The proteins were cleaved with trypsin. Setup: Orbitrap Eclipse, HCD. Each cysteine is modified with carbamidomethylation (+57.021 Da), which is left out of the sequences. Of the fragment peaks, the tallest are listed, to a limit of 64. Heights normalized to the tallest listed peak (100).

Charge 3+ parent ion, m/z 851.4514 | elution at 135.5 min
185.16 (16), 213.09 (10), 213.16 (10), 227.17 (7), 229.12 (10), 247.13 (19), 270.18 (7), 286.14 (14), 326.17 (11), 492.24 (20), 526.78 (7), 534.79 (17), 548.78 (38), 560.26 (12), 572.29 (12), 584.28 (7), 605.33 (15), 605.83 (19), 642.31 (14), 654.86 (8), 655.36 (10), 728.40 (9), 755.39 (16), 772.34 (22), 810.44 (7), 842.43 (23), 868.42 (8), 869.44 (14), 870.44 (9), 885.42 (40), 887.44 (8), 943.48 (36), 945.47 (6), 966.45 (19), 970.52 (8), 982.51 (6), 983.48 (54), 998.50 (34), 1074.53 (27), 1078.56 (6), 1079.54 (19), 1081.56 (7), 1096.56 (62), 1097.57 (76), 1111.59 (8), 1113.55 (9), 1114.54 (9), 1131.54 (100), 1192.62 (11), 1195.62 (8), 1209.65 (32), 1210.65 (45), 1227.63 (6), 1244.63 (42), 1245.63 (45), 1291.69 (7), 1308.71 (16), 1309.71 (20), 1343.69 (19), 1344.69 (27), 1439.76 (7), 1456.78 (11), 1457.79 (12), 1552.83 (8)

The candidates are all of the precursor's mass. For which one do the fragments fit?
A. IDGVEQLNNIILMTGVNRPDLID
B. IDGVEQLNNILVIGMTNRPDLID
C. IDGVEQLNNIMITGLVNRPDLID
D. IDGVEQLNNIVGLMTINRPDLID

B, sequence IDGVEQLNNILVIGMTNRPDLID. Ion types: b and y; matched: 14 for A, 19 for B, 13 for C and 13 for D.

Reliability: near certain, 99%
Fragment annotation:
internal LV-28 185.16
internal PD 213.09
internal LV 213.16
internal IL 227.17
b2 229.12
y2 247.13
internal VIG 270.18
b3 286.14
internal PDL 326.17
y5 572.29
b6 642.31
y6 728.40
b7 755.39
y7 842.43
b8 869.44
y8 943.48
b9-17 966.45
b18-17^2 982.51
b9 983.48
y9 1074.53
b10-18 1078.56
b10-17 1079.54
b10 1096.56
b10 isotope 1097.57
y10 1131.54
b11-17 1192.62
b11 1209.65
b11 isotope 1210.65
y11 1244.63
y11 isotope 1245.63
b12-17 1291.69
b12 1308.71
b12 isotope 1309.71
y12 1343.69
y12 isotope 1344.69
y13-17 1439.76
y13 1456.78
y13 isotope 1457.79
y14-17 1552.83